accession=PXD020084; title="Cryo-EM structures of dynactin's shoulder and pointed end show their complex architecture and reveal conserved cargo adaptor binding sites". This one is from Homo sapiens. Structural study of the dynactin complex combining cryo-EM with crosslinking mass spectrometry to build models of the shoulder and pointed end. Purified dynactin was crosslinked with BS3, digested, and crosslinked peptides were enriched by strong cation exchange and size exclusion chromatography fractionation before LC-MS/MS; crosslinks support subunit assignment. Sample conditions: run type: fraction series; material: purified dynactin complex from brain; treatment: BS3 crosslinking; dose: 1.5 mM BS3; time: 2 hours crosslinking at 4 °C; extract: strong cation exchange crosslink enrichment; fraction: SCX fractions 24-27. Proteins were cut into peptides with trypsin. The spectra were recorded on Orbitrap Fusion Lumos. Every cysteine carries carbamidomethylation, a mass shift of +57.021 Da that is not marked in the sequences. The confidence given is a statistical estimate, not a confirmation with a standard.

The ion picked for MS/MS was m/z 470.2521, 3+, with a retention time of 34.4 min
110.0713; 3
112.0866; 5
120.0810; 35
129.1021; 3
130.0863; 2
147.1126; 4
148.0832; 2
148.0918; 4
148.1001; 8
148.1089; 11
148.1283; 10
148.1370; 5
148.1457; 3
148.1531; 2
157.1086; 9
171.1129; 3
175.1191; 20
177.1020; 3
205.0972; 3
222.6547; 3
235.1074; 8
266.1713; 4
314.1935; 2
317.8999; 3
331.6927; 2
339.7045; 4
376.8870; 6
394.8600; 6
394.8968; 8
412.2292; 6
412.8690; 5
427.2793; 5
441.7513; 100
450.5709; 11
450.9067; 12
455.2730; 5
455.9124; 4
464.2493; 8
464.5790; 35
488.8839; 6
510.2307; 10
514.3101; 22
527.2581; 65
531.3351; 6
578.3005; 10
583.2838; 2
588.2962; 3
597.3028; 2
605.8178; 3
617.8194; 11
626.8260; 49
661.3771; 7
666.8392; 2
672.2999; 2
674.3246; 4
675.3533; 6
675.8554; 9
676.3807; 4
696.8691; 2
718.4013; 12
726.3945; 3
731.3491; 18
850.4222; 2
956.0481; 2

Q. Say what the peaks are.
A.
| m/z | ion |
|---|---|
| 175.1191 | y1 +R |
| 222.6547 | y3 2+ +LR |
| 531.3351 | y4 +S |
| 266.1713 | y4 2+ |
| 339.7045 | y5 2+ +F |
| 441.7513 | y7 2+ +FG |
| 578.3005 | y10 2+ +TGD |
| 626.8260 | y11 2+ +P |
| 412.2292 | b4 |
| 527.2581 | b5 +D |
| 674.3246 | b6 +F |
| 731.3491 | b7 +G |
| 617.8194 | b11 2+ |
| 157.1086 | y1-H2O |
| 314.1935 | y2-NH3 |
| 427.2793 | y3-NH3 |
| 514.3101 | y4-NH3 |
| 661.3771 | y5-NH3 |
| 718.4013 | y6-NH3 |
| 510.2307 | b5-NH3 |
| 464.2493 | precursor-H2O 3+ |
| 464.5790 | precursor-NH3 3+ |
| 177.1020 | int. FG-CO |
| 205.0972 | int. FG |
| 235.1074 | int. FS |
| 112.0866 | immonium R-NH3 |
| 120.0810 | immonium F |

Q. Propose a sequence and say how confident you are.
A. RPTGDFGFSLRR [high, 99%]

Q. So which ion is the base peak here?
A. It is y7 2+ at m/z 441.7513: the last 7 residues (FGFSLRR), charge 2+.

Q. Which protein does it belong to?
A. Unconventional myosin-XVIIIa (MYO18A, Q92614), residues 226 to 237.

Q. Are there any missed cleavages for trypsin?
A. n = 1; after R11.